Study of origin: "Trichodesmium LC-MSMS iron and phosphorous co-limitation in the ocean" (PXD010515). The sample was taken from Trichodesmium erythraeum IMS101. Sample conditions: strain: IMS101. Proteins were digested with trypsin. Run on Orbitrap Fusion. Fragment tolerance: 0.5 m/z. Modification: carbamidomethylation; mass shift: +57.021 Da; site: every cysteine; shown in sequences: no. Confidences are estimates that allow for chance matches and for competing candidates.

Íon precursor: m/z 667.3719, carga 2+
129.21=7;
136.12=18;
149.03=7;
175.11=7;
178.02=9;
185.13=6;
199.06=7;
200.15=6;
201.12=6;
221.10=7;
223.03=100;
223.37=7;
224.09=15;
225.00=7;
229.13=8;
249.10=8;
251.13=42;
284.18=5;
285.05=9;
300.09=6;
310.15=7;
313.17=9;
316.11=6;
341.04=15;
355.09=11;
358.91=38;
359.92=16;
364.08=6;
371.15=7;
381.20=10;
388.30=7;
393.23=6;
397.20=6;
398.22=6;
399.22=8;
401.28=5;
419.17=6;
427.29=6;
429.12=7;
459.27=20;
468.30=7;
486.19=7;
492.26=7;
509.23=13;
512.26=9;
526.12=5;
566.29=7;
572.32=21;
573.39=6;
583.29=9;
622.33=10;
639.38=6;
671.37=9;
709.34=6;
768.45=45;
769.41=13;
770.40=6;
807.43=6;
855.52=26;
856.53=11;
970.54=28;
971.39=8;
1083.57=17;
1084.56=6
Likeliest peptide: SYLDSPVLAQIK
Match probability: 0.99
Modifications: none
Elemental formula: C61H100N14O19
Precursor error: +0.2 ppm
Matched intensity: 51%
Backbone bonds with an ion: 8 of 11
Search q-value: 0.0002
Neutral mass: 1332.729 Da
Residues the ladder does not order: S1-Y2, Q10-K12
Matched peaks:
136.12	immonium Y
223.03	a2
251.13	b2
364.08	b3
371.15	y3-NH3
388.30	y3
459.27	y4
566.29	b5
572.32	y5
573.39	y5+i
671.37	y6
768.45	y7
769.41	y7+i
855.52	y8
856.53	y8+i
970.54	y9
971.39	y9+i
1083.57	y10
1084.56	y10+i